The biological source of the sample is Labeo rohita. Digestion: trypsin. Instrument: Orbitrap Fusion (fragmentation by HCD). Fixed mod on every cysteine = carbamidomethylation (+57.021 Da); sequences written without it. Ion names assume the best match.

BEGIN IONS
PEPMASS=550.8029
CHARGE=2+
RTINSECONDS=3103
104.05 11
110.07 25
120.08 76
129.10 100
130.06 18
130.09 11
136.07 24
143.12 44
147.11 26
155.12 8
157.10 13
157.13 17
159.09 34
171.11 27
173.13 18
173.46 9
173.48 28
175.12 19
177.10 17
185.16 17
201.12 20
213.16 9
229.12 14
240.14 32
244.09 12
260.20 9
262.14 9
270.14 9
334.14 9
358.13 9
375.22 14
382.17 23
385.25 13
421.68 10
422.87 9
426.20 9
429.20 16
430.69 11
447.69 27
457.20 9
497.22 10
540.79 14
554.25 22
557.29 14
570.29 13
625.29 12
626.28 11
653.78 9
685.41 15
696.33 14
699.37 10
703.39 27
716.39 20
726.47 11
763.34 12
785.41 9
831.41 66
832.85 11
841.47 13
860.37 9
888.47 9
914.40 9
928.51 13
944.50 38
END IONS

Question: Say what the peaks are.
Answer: 147.11 is y1; 262.14 is y2; 375.22 is y3; 716.39 is y6; 831.41 is y7; 944.50 is y8; 157.10 is b2; 130.09 is y1-NH3; 699.37 is y6-NH3; 129.10 is a2; 358.13 is internal-DQN; 457.20 is internal-DQNV

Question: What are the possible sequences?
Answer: GVIDQNVLDK [almost certain, 99%]

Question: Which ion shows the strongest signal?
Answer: The signal at m/z 129.10 corresponds to a2, namely the first 2 residues (GV), charge 1+, minus CO.